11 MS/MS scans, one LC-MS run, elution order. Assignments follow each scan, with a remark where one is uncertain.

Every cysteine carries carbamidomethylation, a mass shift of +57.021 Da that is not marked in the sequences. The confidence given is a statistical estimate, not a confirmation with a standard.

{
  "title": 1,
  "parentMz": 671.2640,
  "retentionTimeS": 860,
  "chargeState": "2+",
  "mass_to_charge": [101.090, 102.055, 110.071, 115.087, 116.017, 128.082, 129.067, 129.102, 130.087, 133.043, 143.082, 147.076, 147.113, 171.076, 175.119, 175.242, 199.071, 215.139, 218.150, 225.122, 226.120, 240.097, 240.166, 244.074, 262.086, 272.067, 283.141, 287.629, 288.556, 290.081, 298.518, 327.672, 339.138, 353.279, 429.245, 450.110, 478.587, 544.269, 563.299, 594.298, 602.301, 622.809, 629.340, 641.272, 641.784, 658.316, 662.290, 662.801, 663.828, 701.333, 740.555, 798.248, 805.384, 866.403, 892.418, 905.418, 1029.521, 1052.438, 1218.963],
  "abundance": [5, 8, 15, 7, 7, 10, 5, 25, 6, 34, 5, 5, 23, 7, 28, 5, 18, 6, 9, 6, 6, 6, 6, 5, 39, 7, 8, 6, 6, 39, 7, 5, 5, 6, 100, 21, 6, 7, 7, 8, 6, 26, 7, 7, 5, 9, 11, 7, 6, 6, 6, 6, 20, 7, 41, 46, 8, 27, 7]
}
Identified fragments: 147.113 (y1 +K); 218.150 (y2 +A); 429.245 (y4 +PN); 544.269 (y5 +D); 658.316 (y6 +N); 805.384 (y7 +F); 892.418 (y8 +S); 1052.438 (y9 +C); 290.081 (b2 +CE); 450.110 (b3 +C); 798.248 (b6 +SFN); 129.102 (y1-H2O); 130.087 (y1-NH3); 272.067 (b2-H2O); 133.043 (a1); 262.086 (a2); 283.141 (PNA internal); 102.055 (Imm-E)
What it could be: {"CECSFNDPNAK": 0.99}
Formula: C53H80N16O21S2

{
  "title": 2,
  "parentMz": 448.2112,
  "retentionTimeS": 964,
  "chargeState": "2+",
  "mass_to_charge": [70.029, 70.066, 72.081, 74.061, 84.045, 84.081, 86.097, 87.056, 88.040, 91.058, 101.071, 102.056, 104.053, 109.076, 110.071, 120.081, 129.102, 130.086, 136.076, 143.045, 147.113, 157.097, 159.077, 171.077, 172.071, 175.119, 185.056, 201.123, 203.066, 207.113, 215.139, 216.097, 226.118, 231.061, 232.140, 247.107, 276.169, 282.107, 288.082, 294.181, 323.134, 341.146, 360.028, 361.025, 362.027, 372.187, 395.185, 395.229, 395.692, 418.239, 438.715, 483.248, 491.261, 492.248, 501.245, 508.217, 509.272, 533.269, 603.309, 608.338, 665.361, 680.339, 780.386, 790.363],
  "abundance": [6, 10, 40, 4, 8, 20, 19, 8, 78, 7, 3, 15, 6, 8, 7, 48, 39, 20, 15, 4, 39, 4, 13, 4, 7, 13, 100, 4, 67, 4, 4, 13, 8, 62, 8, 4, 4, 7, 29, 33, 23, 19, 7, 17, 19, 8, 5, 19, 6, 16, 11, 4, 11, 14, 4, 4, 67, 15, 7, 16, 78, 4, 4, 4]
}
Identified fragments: 147.113 (y1 +K); 294.181 (y2 +F); 395.229 (y3 +T); 509.272 (y4 +N); 608.338 (y5 +V); 665.361 (y6 +G); 780.386 (y7 +D); 231.061 (b2 +DD); 288.082 (b3 +G); 129.102 (y1-H2O); 130.086 (y1-NH3); 276.169 (y2-H2O); 491.261 (y4-H2O); 492.248 (y4-NH3); 88.040 (a1); 203.066 (a2); 157.097 (GV internal); 216.097 (NT internal); 372.187 (GVNT internal); 72.081 (Imm-V); 74.061 (Imm-T); 84.081 (Imm-K-NH3); 87.056 (Imm-N); 120.081 (Imm-F)
What it could be: {"DDGVNTFK": 0.99}
Formula: C38H58N10O15

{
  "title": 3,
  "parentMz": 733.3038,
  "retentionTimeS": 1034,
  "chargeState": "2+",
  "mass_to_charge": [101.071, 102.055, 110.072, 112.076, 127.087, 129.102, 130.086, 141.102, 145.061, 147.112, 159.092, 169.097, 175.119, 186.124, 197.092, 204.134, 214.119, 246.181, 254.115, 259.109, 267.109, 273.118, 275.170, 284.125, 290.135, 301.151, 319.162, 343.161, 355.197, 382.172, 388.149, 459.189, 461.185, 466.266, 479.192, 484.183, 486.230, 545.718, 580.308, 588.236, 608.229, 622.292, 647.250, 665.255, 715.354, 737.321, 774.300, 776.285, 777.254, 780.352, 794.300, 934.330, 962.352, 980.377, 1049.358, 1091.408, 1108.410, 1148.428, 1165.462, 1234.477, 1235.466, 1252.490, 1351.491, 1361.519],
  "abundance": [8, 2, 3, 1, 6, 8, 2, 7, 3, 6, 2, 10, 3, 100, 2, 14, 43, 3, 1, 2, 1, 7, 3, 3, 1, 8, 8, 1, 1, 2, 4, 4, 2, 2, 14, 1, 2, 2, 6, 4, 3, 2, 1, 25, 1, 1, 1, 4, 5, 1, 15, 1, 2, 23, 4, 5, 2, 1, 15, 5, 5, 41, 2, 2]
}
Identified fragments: 147.112 (y1 +K); 204.134 (y2 +G); 319.162 (y3 +N[Deamidated]); 479.192 (y4 +C); 608.229 (y5 +E); 665.255 (y6 +G); 794.300 (y7 +E); 980.377 (y8 +W); 1165.462 (y10 +GQ); 1252.490 (y11 +S); 214.119 (b2 +NV); 301.151 (b3 +S); 486.230 (b5 +GQ); 129.102 (y1-H2O); 130.086 (y1-NH3); 461.185 (y4-H2O); 647.250 (y6-H2O); 776.285 (y7-H2O); 1091.408 (y9-NH3); 545.718 (y9-H2O++); 1148.428 (y10-NH3); 1234.477 (y11-H2O); 1235.466 (y11-NH3); 197.092 (b2-NH3); 284.125 (b3-NH3); 186.124 (a2); 145.061 (SG internal); 273.118 (SGQ internal); 101.071 (Imm-Q); 102.055 (Imm-E); 159.092 (Imm-W)
What it could be: {"NVSGQWEGECN[Deamidated]GK": 0.99}
Formula: C59H88N18O24S

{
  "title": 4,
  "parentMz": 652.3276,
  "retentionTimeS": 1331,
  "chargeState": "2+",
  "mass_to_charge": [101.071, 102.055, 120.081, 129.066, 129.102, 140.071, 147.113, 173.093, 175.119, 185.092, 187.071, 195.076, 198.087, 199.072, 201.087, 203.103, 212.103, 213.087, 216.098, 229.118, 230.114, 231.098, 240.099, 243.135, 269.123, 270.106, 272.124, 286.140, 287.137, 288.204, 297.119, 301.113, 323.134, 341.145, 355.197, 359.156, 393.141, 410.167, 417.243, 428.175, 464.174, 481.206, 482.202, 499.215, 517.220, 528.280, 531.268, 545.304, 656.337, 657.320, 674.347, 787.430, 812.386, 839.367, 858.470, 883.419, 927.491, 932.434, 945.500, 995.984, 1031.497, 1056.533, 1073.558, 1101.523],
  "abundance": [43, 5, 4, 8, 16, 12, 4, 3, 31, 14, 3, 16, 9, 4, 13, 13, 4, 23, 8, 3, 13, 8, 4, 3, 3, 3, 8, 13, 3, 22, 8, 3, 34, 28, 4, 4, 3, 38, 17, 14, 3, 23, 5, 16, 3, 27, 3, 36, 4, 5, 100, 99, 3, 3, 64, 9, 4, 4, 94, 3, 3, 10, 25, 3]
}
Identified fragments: 175.119 (y1 +R); 288.204 (y2 +I); 417.243 (y3 +E); 545.304 (y4 +Q); 674.347 (y5 +E); 787.430 (y6 +I); 858.470 (y7 +A); 945.500 (y8 +S); 1073.558 (y9 +Q); 231.098 (b2 +ET); 359.156 (b3 +Q); 517.220 (b5 +SA); 528.280 (y4-NH3); 656.337 (y5-H2O); 657.320 (y5-NH3); 927.491 (y8-H2O); 1056.533 (y9-NH3); 213.087 (b2-H2O); 341.145 (b3-H2O); 428.175 (b4-H2O); 499.215 (b5-H2O); 102.055 (a1); 203.103 (a2); 198.087 (QS-H2O internal); 212.103 (TQ-H2O internal); 216.098 (QS internal); 230.114 (TQ internal); 243.135 (IE internal); 269.123 (QSA-H2O internal); 287.137 (QSA internal); 101.071 (Imm-Q)
What it could be: {"ETQSAIEQEIR": 0.99}
Formula: C53H90N16O22

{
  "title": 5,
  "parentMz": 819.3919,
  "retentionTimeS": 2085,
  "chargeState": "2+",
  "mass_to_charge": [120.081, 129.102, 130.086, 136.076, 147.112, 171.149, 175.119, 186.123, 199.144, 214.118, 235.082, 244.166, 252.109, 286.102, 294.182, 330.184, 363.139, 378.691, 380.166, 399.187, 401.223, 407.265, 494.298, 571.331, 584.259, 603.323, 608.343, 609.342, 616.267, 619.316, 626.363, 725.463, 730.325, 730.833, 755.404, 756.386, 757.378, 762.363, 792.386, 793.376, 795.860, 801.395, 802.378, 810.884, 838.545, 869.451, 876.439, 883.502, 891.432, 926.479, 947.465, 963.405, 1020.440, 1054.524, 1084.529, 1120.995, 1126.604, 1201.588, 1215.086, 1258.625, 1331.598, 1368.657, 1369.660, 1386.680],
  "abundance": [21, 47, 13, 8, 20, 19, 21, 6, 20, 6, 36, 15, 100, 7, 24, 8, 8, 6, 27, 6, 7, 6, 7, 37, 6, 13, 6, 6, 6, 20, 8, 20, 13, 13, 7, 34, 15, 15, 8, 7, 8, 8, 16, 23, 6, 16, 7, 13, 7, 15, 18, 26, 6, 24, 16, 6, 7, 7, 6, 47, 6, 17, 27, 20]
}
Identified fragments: 147.112 (y1 +K); 294.182 (y2 +F); 407.265 (y3 +L); 494.298 (y4 +S); 608.343 (y5 +N); 755.404 (y6 +F); 869.451 (y7 +N); 926.479 (y8 +G); 1054.524 (y10 +GA); 1201.588 (y11 +F); 1258.625 (y12 +G); 1386.680 (y13 +Q); 762.363 (y14++ +H); 252.109 (b2 +NH); 380.166 (b3 +Q); 584.259 (b5 +GF); 616.267 (b12++); 129.102 (y1-H2O); 130.086 (y1-NH3); 1368.657 (y13-H2O); 1369.660 (y13-NH3); 235.082 (b2-NH3); 363.139 (b3-NH3); 810.884 (precursor-NH3++); 120.081 (Imm-F)
What it could be: {"NHQGFGAGNFNSLFK": 0.99}
Formula: C74H104N22O21

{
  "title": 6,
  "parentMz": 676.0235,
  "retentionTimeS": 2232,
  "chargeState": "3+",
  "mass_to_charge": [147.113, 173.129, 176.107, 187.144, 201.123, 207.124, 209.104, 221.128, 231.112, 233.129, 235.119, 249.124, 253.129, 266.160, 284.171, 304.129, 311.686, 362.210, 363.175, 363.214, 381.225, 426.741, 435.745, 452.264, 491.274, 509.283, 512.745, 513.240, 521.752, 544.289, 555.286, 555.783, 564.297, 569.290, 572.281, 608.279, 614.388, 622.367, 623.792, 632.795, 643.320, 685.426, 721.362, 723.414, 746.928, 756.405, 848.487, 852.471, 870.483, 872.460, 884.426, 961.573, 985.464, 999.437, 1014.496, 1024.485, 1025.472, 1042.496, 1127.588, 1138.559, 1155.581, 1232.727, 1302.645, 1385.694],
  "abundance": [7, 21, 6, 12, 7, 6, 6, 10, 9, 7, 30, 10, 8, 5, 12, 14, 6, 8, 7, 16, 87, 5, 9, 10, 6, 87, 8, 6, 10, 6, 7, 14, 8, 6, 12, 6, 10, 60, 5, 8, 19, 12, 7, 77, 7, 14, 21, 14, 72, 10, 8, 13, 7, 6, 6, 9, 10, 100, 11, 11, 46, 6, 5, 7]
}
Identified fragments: 147.113 (y1 +K); 284.171 (y2 +H); 381.225 (y3 +P); 452.264 (y4 +A); 509.283 (y5 +G); 622.367 (y6 +L); 311.686 (y6++); 723.414 (y7 +T); 362.210 (y7++); 870.483 (y8 +F); 435.745 (y8++); 852.471 (y16++); 572.281 (b5); 643.320 (b6 +A); 756.405 (b7 +L); 985.464 (b9 +DN); 1042.496 (b10 +G); 521.752 (b10++); 1155.581 (b11 +L); 1302.645 (b12 +F); 266.160 (y2-H2O); 363.214 (y3-H2O); 426.741 (y8-H2O++); 304.129 (b3-H2O); 1024.485 (b10-H2O); 1025.472 (b10-NH3); 512.745 (b10-H2O++); 513.240 (b10-NH3++); 1138.559 (b11-NH3); 569.290 (b11-H2O++); 1385.694 (b13-H2O); 544.289 (a5); 1014.496 (a10); 1127.588 (a11); 207.124 (PH-CO internal); 209.104 (HA internal); 221.128 (FT-CO internal); 231.112 (FT-H2O internal); 235.119 (PH internal); 249.124 (FT internal); 363.175 (GAPH internal)
What it could be: {"GTYIHALDNGLFTLGAPHK via the M+1 peak": 0.90}
Formula: C93H141N25O26

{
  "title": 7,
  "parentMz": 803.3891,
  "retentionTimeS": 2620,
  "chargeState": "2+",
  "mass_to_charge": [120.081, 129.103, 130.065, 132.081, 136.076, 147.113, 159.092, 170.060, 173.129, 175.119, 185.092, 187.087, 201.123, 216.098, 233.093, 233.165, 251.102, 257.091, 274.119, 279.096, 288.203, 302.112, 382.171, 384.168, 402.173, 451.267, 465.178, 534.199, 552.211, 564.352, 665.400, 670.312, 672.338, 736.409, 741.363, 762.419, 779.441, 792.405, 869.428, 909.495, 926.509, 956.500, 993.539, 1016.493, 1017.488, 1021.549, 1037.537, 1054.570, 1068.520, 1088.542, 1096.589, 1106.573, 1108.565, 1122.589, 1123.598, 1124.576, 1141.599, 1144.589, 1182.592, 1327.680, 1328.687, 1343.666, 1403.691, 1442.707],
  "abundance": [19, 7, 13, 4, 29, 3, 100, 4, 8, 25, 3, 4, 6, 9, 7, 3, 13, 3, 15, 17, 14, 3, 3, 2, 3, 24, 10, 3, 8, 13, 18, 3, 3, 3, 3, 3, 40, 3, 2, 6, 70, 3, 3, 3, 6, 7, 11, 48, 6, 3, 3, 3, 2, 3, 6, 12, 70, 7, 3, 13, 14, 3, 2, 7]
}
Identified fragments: 175.119 (y1 +R); 288.203 (y2 +L); 451.267 (y3 +Y); 564.352 (y4 +L); 665.400 (y5 +T); 779.441 (y6 +N); 926.509 (y7 +F); 1054.570 (y8 +Q); 1141.599 (y9 +S); 1327.680 (y10 +W); 1442.707 (y11 +D); 279.096 (b2 +YD); 465.178 (b3 +W); 552.211 (b4 +S); 762.419 (y6-NH3); 1037.537 (y8-NH3); 1123.598 (y9-H2O); 1124.576 (y9-NH3); 534.199 (b4-H2O); 251.102 (a2); 216.098 (SQ internal); 274.119 (WS internal); 302.112 (DW internal); 120.081 (Imm-F); 136.076 (Imm-Y); 159.092 (Imm-W); 1328.687 (y10 isotope)
What it could be: {"YDWSQFNTLYLR": 0.99}
Formula: C76H104N18O21

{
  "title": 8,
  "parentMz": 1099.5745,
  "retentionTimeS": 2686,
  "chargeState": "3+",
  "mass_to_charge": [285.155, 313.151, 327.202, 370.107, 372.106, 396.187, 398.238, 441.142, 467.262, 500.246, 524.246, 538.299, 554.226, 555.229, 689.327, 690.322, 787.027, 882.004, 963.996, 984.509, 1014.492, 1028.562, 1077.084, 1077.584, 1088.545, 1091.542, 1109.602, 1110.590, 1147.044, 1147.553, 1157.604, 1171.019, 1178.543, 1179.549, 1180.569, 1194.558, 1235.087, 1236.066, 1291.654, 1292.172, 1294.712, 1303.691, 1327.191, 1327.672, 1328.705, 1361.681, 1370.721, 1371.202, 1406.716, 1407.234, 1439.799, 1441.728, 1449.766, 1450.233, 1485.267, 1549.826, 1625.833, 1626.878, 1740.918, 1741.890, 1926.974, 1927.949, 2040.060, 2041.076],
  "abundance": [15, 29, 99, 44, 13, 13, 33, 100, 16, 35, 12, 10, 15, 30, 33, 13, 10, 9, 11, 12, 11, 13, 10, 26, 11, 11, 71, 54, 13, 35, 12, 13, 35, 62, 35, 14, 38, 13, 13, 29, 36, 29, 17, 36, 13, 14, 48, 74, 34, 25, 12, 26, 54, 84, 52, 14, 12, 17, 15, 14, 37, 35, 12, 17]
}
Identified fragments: 500.246 (y4); 1109.602 (y11); 1294.712 (y13 +GK); 1740.918 (y17); 1926.974 (y18 +W); 963.996 (y18++); 2040.060 (y19 +L); 1077.084 (y20++ +I); 1291.654 (y24++); 1327.191 (y25++ +A); 1370.721 (y26++ +S); 1485.267 (y29++ +ASA); 327.202 (b3 +NVL); 398.238 (b4 +A); 1361.681 (y26-H2O++); 467.262 (b5-H2O); 538.299 (b6-H2O); 1077.584 (y20++ isotope); 2041.076 (y19 isotope)
What it could be: {"NVLASASADNTVILWDMSLGKPAASLAVHTDK via the M+1 peak": 0.60, "NVLASASADN[Deamidated]TVILWDMSLGKPAASLAVHTDK": 0.30}
The 1 Da shift has two readings: isotope or deamidation.

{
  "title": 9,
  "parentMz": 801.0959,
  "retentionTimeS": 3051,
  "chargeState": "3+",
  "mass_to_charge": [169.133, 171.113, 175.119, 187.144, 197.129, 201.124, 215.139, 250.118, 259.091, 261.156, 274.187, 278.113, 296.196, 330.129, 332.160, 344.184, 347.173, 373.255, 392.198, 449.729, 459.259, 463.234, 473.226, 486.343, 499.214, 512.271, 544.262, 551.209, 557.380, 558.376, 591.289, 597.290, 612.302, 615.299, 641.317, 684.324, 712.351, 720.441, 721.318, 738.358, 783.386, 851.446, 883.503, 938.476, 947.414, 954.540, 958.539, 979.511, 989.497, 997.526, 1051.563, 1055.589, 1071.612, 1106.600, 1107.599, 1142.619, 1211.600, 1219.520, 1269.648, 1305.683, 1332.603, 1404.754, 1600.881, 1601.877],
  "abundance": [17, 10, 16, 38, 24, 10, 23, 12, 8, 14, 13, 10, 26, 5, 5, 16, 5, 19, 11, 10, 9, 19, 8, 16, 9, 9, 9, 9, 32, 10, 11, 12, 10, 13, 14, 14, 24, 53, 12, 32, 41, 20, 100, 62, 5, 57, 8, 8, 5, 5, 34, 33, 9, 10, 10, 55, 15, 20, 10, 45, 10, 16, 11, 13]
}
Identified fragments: 175.119 (y1 +R); 274.187 (y2 +V); 373.255 (y3 +V); 486.343 (y4 +L); 557.380 (y5 +A); 720.441 (y6 +Y); 883.503 (y7 +Y); 954.540 (y8 +A); 1055.589 (y9 +T); 1142.619 (y10 +S); 1305.683 (y11 +Y); 1404.754 (y12 +V); 1600.881 (y14 +PV); 215.139 (b2 +TL); 344.184 (b3 +E); 473.226 (b4 +E); 544.262 (b5 +A); 615.299 (b6 +A); 997.526 (b10); 197.129 (b2-H2O); 597.290 (b6-H2O); 684.324 (b7-H2O); 783.386 (b8-H2O); 979.511 (b10-H2O); 187.144 (a2); 259.091 (EE internal); 296.196 (VPV internal); 330.129 (EEA internal); 459.259 (PVVY internal); 1601.877 (y14 isotope)
What it could be: {"TLEEAASVPVVYSTAYYALVVR": 0.99}
Formula: C111H173N25O34

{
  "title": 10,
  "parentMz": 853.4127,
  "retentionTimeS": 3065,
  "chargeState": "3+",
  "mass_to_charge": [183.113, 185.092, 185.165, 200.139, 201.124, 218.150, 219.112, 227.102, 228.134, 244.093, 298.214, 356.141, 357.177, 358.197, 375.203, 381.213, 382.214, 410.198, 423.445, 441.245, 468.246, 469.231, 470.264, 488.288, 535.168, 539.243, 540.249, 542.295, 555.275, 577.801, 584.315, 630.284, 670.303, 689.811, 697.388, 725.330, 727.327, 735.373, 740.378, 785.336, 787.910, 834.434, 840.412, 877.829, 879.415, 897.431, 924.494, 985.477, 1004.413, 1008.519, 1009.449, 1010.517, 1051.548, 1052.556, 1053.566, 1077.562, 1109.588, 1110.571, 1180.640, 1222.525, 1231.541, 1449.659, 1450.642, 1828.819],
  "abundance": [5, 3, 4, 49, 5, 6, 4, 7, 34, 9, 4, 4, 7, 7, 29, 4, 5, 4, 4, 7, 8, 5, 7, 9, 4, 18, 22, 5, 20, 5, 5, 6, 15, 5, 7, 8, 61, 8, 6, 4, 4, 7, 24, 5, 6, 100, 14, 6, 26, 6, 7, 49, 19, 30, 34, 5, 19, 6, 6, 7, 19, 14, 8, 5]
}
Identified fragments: 218.150 (y2 +AK); 381.213 (y3 +Y); 468.246 (y4 +S); 555.275 (y5 +S); 670.303 (y6 +D); 727.327 (y7 +G); 840.412 (y8 +L); 897.431 (y9 +G); 1010.517 (y10 +L); 1109.588 (y11 +V); 228.134 (b2 +NL); 697.388 (b7); 985.477 (b9 +CQ); 1231.541 (b11 +MD); 1449.659 (b13 +FA); 201.124 (y2-NH3); 879.415 (y9-H2O); 200.139 (a2); 185.092 (PS internal); 219.112 (FA internal); 357.177 (PSTA internal); 470.264 (PSTAL internal); 535.168 (CQMD internal)
What it could be: {"NLPSTALCQMDFAVLGLGDSSYAK": 0.99}
Formula: C111H176N28O37S2

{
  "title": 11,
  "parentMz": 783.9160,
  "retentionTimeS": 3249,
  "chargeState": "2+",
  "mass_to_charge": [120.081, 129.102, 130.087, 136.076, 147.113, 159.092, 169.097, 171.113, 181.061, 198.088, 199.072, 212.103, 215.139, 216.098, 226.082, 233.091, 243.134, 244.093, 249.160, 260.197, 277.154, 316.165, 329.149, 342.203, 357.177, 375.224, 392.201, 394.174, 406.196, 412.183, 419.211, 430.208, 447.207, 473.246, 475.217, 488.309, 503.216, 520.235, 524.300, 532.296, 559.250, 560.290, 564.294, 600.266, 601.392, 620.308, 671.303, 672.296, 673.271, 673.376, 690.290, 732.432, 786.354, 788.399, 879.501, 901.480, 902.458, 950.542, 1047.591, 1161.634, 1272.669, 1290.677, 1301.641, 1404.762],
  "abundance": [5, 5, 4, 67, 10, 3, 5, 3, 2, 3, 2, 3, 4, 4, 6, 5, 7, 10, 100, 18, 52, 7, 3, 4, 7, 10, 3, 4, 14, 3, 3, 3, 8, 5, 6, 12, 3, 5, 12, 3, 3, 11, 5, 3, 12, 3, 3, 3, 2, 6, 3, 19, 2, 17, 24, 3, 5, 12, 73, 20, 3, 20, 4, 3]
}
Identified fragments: 147.113 (y1 +K); 260.197 (y2 +L); 375.224 (y3 +D); 488.309 (y4 +L); 601.392 (y5 +L); 732.432 (y6 +M); 879.501 (y7 +F); 950.542 (y8 +A); 1047.591 (y9 +P); 524.300 (y9++); 1161.634 (y10 +N); 1290.677 (y11 +E); 277.154 (b2 +YL); 406.196 (b3 +E); 520.235 (b4 +N); 129.102 (y1-H2O); 130.087 (y1-NH3); 1272.669 (y11-H2O); 503.216 (b4-NH3); 600.266 (b5-NH3); 671.303 (b6-NH3); 249.160 (a2); 169.097 (PA internal); 212.103 (NP internal); 215.139 (LE-CO internal); 216.098 (EN-CO internal); 226.082 (EN-H2O internal); 243.134 (LE internal); 244.093 (EN internal); 316.165 (PAF internal); 342.203 (LLD internal); 357.177 (LEN internal); 392.201 (FML internal); 412.183 (ENPA internal); 430.208 (NPAF internal); 447.207 (PAFM internal); 473.246 (MLLD internal); 560.290 (PAFML internal); 673.376 (PAFMLL internal); 120.081 (Imm-F); 136.076 (Imm-Y)
What it could be: {"YLENPAFMLLDLK": 0.99}
Formula: C74H115N15O20S

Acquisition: The biological material was derived from Homo sapiens. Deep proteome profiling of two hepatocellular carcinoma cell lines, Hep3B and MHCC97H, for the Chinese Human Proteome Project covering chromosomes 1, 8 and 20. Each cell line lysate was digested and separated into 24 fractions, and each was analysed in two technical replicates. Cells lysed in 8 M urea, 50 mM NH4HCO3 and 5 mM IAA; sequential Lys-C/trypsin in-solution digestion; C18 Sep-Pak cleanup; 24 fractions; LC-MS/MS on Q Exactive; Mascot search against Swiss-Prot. Spectra were acquired by HCD fragmentation.